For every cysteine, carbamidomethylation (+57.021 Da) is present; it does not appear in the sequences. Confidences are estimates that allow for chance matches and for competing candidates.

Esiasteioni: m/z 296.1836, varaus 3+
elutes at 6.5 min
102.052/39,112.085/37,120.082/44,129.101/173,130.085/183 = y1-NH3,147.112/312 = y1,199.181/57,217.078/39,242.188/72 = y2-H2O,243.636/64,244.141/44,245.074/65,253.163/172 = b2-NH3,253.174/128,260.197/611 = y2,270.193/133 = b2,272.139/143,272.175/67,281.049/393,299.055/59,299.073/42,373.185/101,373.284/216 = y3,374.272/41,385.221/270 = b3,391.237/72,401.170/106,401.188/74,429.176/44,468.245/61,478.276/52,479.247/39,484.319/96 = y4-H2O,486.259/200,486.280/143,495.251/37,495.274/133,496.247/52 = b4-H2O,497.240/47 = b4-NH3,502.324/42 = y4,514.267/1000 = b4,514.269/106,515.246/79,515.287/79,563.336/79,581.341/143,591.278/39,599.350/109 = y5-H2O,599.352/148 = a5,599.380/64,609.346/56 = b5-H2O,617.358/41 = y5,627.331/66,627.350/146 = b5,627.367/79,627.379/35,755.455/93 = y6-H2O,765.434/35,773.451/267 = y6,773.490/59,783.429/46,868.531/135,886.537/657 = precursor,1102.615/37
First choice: LRDELIK
Confidence: 98%
Modified residues: none
Precursor mass error: +0.7 ppm
Intensity explained: 57%
Bond coverage: 6 of 6
Neutral mass: 885.529 Da

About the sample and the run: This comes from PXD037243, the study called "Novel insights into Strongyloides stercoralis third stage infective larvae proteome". The biological source of the sample is Strongyloides stercoralis. Sample details: material: infective third-stage larvae (iL3); time: 3 days agar plate culture; extract: RapiGest SF in TEAB lysate, tryptic digest. Protease for the digest: trypsin. Spectra were acquired on TripleTOF 5600.